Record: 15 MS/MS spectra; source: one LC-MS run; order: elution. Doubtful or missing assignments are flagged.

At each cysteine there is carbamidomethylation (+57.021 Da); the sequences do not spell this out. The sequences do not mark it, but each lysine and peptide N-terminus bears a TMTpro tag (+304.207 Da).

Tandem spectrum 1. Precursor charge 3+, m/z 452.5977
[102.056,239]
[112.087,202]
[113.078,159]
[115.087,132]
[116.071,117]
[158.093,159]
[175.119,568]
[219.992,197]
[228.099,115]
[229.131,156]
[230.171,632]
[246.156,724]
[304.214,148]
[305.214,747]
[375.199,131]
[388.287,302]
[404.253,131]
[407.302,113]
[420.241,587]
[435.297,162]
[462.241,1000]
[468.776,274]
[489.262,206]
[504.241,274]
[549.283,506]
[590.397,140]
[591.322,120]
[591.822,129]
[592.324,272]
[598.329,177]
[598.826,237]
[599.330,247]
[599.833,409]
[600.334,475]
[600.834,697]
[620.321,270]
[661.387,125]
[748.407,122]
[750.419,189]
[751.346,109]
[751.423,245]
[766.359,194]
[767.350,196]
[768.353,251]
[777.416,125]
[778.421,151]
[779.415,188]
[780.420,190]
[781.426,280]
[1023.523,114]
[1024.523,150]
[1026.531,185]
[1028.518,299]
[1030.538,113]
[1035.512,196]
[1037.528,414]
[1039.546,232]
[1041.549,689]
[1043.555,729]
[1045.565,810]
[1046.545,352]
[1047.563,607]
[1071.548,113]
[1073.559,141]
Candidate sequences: unknown

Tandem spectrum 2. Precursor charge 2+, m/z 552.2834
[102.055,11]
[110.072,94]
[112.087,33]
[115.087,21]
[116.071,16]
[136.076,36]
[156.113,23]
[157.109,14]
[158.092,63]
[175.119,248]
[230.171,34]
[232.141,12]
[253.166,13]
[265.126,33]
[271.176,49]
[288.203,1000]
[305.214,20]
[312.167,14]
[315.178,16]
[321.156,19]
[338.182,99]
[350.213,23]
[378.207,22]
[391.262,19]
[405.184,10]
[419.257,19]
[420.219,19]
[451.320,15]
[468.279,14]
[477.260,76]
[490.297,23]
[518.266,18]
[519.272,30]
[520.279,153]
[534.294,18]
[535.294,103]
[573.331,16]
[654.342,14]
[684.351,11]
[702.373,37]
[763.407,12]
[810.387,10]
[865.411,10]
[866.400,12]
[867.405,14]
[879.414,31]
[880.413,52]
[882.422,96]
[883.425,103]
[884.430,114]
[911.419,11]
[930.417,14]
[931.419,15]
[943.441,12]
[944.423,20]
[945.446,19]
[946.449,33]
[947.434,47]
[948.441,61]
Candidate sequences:
1. YSETSGR (0.55)
Marked peaks:
y1: 175.119
y2: 232.141
y4: 420.219
b1: 468.279
b3: 684.351
y1-H2O: 157.109
y1-NH3: 158.092
immonium E: 102.055
immonium R-NH3: 112.087
immonium Y: 136.076
intact tag: 305.214

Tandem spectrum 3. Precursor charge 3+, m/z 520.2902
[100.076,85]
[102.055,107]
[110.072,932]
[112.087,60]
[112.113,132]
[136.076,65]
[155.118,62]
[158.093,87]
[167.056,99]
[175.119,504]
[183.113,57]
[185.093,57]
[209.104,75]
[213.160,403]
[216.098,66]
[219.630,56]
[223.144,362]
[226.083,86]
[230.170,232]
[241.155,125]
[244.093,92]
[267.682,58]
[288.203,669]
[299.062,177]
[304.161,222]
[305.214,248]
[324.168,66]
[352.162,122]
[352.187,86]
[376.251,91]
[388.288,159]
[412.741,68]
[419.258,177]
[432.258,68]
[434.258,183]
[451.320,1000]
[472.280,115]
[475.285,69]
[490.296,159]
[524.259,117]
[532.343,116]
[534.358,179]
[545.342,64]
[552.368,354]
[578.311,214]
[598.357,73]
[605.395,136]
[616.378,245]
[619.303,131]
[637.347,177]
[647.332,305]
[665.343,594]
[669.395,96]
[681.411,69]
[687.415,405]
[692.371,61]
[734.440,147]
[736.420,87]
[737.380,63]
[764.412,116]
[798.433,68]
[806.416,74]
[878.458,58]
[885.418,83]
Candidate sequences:
1. ESGSVNETK (0.98)
PTMs: only the fixed ones
Formula: C53[13C]14H113N13[15N]4O24
Residues whose order the peaks leave open: S2-G3
Marked peaks:
y1: 451.320
y2: 552.368
y3: 681.411
b1: 434.258
b3: 578.311
b4: 665.343
b5: 764.412
b6: 878.458
y2-H2O: 534.358
y2-H2O²⁺: 267.682
b4-H2O: 647.332
a4: 637.347
a5: 736.420
immonium E: 102.055
intact tag: 305.214

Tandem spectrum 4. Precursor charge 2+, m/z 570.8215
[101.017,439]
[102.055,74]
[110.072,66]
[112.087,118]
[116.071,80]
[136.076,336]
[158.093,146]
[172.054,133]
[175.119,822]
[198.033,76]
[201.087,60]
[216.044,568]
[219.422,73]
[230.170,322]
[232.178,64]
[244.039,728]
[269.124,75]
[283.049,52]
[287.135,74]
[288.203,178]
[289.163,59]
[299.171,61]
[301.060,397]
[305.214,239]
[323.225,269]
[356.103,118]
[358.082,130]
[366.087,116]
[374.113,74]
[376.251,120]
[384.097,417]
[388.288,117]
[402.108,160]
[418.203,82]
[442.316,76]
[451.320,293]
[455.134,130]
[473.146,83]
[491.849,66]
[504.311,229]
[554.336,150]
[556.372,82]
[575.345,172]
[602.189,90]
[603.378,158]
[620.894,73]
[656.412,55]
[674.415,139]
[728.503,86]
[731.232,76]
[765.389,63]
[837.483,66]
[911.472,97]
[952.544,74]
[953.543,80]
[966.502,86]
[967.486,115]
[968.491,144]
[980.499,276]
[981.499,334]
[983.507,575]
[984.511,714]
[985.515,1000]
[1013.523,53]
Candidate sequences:
1. AQAVYER (0.75)
Marked peaks:
y1: 175.119
y6: 765.389
b1: 376.251
b2: 504.311
b3: 575.345
b4: 674.415
b5: 837.483
y1-NH3: 158.093
y2-NH3: 287.135
b4-H2O: 656.412
immonium E: 102.055
immonium R-NH3: 112.087
immonium Y: 136.076
intact tag: 305.214

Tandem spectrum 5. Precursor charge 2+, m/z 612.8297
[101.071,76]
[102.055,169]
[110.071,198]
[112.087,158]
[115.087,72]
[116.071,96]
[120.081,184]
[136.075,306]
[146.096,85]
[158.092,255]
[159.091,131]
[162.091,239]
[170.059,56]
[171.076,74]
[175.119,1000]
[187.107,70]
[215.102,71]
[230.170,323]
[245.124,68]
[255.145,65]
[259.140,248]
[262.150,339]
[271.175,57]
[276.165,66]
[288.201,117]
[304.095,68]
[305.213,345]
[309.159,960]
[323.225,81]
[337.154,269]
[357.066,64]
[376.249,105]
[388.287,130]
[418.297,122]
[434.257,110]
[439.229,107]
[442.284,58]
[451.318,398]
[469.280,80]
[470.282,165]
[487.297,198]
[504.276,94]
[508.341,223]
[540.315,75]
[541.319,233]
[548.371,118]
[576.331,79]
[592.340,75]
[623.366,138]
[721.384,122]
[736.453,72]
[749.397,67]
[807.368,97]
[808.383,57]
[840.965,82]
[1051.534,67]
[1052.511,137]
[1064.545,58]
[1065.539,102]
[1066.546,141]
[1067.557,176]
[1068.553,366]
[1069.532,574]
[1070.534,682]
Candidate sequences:
1. WTELESR (0.50)
Marked peaks:
y1: 175.119
y2: 262.150
y4: 504.276
b2: 592.340
b3: 721.384
y1-NH3: 158.092
y2-NH3: 245.124
immonium E: 102.055
immonium R-NH3: 112.087
immonium W: 159.091
intact tag: 305.213

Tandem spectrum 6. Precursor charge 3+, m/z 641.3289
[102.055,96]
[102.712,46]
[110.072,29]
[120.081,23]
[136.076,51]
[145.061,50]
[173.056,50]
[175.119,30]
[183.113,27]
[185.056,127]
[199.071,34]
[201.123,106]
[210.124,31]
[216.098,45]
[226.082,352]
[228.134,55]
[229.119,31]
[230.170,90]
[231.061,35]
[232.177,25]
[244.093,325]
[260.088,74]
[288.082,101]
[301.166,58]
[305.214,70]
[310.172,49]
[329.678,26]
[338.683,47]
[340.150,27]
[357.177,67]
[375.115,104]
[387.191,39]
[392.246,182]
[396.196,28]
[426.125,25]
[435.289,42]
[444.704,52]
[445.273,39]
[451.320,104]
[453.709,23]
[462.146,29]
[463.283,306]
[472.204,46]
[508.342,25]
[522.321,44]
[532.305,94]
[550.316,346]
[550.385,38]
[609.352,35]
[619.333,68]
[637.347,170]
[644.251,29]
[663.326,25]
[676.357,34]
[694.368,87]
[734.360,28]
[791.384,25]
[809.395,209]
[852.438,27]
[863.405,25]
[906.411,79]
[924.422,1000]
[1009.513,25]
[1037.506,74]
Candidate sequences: unknown

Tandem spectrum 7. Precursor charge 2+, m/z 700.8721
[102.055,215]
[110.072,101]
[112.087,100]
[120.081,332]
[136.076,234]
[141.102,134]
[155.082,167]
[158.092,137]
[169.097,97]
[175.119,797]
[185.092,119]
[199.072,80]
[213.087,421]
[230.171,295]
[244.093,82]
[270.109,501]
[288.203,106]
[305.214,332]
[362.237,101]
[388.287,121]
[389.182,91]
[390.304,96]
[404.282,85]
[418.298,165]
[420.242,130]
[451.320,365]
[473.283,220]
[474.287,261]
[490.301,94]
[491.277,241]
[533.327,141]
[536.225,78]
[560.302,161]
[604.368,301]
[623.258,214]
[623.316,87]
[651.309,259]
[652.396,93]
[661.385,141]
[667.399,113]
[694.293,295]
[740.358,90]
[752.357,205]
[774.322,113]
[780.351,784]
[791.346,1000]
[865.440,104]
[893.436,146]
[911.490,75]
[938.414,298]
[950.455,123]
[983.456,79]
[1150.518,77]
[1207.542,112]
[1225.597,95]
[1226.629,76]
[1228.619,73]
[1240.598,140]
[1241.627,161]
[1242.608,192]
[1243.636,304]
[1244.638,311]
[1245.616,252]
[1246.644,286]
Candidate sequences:
1. INEISSYDR (0.25)
Marked peaks:
y1: 175.119
y6: 740.358
y8: 983.456
b1: 418.298
b3: 661.385
b8: 1226.629
y1-NH3: 158.092
a1: 390.304
immonium E: 102.055
immonium R-NH3: 112.087
immonium Y: 136.076
intact tag: 305.214

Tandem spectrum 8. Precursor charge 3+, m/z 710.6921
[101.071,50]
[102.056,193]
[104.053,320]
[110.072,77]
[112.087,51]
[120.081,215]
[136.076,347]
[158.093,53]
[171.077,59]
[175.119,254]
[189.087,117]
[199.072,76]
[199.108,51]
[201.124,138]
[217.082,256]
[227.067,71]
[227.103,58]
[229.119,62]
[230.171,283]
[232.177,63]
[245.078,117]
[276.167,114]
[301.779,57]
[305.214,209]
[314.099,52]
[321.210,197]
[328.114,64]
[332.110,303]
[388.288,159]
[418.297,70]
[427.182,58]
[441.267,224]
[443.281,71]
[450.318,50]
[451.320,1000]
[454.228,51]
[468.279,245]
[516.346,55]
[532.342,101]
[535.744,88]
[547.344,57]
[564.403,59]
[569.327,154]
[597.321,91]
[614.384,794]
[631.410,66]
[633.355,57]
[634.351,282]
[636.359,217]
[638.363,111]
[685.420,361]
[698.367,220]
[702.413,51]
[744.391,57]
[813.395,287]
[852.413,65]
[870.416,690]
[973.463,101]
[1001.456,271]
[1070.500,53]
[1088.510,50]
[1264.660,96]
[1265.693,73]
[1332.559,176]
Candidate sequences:
1. YESGEEAMAFLM[+15.9949]K (0.15)
2. YTENGMSEDLAYK selected as M+1 (0.15)
3. YESGEEAM[+15.9949]AFLMK (0.15)
Marked peaks (best match):
y1: 451.320
b1: 468.279
b2: 597.321
b5: 870.416
b7: 1070.500
b5-H2O: 852.413
a2: 569.327
immonium E: 102.056
immonium M: 104.053
immonium F: 120.081
immonium Y: 136.076
intact tag: 305.214

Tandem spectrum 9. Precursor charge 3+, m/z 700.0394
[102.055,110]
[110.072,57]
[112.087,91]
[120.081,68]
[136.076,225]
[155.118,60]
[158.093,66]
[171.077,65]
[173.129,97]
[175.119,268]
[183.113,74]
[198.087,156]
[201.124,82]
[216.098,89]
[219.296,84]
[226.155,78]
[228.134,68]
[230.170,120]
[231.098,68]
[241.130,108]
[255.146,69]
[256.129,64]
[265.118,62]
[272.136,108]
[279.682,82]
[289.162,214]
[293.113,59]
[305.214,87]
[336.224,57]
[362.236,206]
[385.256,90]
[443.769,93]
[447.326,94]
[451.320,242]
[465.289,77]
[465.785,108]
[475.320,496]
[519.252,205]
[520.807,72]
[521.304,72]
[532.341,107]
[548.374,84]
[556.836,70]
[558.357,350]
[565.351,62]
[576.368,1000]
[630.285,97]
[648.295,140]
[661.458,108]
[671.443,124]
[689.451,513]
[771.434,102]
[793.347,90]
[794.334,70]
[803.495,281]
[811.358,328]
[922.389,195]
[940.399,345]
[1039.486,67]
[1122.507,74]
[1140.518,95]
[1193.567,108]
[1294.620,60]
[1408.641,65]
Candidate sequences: unknown

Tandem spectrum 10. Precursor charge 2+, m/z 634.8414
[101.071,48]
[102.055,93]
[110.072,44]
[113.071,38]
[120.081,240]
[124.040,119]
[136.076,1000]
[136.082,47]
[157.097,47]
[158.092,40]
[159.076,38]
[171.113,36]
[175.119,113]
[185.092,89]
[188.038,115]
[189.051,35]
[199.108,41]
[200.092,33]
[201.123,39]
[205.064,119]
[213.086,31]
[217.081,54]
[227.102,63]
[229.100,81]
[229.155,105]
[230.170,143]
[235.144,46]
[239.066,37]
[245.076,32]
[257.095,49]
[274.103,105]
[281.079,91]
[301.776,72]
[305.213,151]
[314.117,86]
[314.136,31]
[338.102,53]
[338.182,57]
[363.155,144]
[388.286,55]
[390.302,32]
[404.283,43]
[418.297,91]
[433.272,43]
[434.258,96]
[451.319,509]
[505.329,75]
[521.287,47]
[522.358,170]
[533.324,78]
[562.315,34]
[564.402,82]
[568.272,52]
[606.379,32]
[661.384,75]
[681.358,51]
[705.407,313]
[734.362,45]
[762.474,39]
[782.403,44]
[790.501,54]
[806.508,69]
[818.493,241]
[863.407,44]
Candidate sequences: no peptide assigned

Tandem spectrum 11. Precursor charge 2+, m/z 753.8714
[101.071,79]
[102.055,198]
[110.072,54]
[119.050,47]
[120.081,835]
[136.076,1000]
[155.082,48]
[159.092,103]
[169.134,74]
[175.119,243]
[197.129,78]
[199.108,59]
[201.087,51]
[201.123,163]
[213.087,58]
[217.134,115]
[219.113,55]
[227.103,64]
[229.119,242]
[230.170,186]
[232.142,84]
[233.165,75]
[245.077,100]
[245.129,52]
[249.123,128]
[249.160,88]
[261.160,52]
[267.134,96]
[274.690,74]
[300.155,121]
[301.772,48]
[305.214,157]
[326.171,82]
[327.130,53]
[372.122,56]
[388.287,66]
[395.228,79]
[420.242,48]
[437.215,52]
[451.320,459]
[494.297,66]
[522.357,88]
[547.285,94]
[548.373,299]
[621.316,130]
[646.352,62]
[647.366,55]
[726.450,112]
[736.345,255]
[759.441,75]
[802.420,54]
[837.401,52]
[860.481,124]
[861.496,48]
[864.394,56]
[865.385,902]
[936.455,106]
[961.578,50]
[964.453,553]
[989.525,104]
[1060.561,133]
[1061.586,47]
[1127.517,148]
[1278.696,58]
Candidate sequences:
1. GSGDDEVYIFT (0.80)
Marked peaks:
y2: 267.134
b4: 621.316
b5: 736.345
b6: 865.385
b7: 964.453
b8: 1127.517
y1-H2O: 102.055
y2-H2O: 249.123
a7: 936.455
int. EV-CO: 201.123
int. EV: 229.119
int. IF-CO: 233.165
int. DE: 245.077
int. IF: 261.160
immonium F: 120.081
immonium Y: 136.076
intact tag: 305.214

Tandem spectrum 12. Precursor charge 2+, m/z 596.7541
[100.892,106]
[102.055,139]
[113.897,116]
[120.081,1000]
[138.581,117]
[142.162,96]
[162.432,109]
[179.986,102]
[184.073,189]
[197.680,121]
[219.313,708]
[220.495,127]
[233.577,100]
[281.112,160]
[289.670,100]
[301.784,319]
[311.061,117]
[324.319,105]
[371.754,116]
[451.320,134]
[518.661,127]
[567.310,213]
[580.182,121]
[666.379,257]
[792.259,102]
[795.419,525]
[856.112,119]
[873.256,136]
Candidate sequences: none found

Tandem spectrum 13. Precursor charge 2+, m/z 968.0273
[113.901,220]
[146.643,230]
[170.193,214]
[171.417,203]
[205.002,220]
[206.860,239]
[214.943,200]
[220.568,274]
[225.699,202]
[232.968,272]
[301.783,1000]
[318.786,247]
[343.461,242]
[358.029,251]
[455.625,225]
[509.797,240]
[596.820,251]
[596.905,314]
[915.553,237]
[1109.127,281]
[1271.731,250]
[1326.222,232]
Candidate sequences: no reliable match

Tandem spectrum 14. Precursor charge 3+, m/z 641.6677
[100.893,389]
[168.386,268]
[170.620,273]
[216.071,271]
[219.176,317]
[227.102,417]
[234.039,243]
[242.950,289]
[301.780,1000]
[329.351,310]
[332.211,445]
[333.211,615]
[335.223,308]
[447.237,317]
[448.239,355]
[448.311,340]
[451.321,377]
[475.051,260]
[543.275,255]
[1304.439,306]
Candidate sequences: no confident match

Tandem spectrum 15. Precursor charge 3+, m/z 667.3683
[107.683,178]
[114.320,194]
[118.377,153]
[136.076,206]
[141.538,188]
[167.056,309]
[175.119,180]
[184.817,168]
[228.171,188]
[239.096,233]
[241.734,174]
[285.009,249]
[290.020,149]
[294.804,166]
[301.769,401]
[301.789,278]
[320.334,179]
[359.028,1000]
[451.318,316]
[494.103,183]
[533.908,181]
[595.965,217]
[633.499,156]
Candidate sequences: no reliable match

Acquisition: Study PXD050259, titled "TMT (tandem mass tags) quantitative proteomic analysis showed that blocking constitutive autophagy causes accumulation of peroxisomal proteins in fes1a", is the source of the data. Sampled organism(s): Arabidopsis thaliana. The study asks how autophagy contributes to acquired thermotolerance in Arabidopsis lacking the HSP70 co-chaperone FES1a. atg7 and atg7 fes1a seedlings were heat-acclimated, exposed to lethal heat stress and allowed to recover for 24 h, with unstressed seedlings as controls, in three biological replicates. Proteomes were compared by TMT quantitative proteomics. Experimental condition: material: seedlings; medium: MS solid medium. The digestion used trypsin. Spectra from Q Exactive HF, fragmentation method HCD.